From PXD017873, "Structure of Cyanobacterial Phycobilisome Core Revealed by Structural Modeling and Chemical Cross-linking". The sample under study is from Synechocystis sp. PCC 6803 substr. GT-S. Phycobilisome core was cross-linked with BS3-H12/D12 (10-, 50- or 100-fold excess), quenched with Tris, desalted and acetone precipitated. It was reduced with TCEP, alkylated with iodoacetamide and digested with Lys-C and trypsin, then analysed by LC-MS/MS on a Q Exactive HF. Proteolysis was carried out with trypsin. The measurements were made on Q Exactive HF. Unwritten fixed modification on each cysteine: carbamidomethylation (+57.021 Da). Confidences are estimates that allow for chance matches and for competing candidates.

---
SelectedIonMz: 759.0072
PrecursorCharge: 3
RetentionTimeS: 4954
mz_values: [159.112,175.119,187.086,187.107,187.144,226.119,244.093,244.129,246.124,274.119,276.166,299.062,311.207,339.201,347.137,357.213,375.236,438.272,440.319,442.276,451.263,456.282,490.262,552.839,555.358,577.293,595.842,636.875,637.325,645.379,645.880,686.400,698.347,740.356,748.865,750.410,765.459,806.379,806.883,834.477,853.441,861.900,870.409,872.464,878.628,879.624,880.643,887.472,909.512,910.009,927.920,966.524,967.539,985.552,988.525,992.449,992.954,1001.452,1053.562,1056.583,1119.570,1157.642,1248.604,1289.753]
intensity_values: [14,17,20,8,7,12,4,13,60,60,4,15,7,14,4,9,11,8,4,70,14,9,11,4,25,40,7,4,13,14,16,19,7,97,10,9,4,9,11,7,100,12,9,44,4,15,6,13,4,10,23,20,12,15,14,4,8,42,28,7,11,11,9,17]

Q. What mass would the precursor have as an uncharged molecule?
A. 2274.000 Da. Working: subtract the proton mass 1.00728 from the m/z, then multiply by 3.

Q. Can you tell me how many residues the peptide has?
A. Its length is 18 residues.

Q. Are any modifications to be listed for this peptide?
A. No reportable modification.

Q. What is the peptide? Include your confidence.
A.
1. SWFDQDTFEMTHLADYLR (prob. 0.99)

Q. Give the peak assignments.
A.
mz,ion
740.36,y12-NH3++
246.12,a2+
274.12,b2+
1001.45,y16++
927.92,y15++
175.12,y1+
451.26,y3+
988.53,y8+
887.47,y7+
637.33,y5+
861.90,y14-NH3++
1119.57,y9+
806.88,y13++ 13C
748.87,y12++
806.38,y13++
870.41,y14++
1248.60,y10+
750.41,y6+
992.95,y16-NH3++
698.35,y11++
992.45,y16-H2O++